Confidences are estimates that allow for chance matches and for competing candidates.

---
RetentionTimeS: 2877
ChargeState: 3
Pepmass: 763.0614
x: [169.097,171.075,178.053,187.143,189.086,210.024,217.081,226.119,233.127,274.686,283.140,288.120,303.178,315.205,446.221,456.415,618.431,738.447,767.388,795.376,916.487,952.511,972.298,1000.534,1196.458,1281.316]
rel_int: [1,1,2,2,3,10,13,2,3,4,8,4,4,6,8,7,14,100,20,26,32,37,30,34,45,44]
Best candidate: SEAPAFDLNHPEAGIPVGIGPAK (60%) or none of these (40%)
Peak labels: 738.447 -> y8; 1000.534 -> y20++; 916.487 -> y18++; 217.081 -> b2; 315.205 -> y3; 288.120 -> b3; 189.086 -> a2; 226.119 -> GPA internal; 169.097 -> AP internal

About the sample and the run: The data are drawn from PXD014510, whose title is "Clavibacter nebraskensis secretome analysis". The origin of the sample is Clavibacter nebraskensis NCPPB 2581. Sample details: material: bacterial secretome; strain: DOAB232 (weakly aggressive); medium: tomato xylem sap (non-host). The digest was prepared with trypsin. Acquisition instrument: Q Exactive.